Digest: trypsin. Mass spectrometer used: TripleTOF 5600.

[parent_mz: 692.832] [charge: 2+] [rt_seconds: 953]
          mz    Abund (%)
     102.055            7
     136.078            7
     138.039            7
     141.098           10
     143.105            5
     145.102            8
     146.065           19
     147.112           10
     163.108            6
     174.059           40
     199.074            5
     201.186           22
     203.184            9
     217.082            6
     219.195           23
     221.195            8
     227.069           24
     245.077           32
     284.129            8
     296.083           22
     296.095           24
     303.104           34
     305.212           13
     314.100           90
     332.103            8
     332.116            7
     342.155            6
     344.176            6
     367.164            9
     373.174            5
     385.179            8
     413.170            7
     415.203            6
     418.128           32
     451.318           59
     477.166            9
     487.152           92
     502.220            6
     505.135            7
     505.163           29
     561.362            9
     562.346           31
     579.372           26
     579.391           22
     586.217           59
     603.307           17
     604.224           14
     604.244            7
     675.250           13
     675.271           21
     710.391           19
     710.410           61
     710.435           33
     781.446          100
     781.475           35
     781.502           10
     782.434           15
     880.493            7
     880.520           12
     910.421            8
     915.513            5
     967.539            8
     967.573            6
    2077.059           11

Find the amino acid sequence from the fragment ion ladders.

Precursor m/z 692.832 at 2+ works out to 1383.649 Da neutral mass.

y ladder from the C-terminus, baseline water + proton = 19.018:
y1 451.318: +432.300 = K(+304.21)
y2 579.372: +128.054 = Q
y3 710.410: +131.038 = M
y4 781.446: +71.036 = A
y5 880.520: +99.074 = V
y6 967.539: +87.019 = S
From the last y ion up to MH+: 417.12 = an unresolved gap

b-ion series, N-terminus onward, starting at 1.007 (a proton):
b1 174.059: +173.052 = M with the terminal +42.01
b2 303.104: +129.045 = E
b3 418.128: +115.024 = D
b4 505.163: +87.035 = S
b5 604.224: +99.061 = V
b6 675.271: +71.047 = A
From the end of the b ladder to the whole peptide (MH+, less water): 691.38 = an unresolved gap

(ac)-MEDSVAMQK(itraq8) matches; calculated mass 1383.668 Da.

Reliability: 99%
Assignments: {"y4": 781.446, "b4-H2O": 487.152, "y3": 710.410, "y1": 451.318, "b5-H2O": 586.217, "b1": 174.059, "b2": 303.104, "ED internal": 245.077, "b3": 418.128, "y2-NH3": 562.346, "b4": 505.163, "y2": 579.372, "b6": 675.271, "a1": 146.065, "b5": 604.224, "tag ion": 305.212, "y5": 880.520, "y2-H2O": 561.362, "a4": 477.166, "y6": 967.539, "imm(E)": 102.055, "ED-CO internal": 217.082, "DSVA internal": 373.174}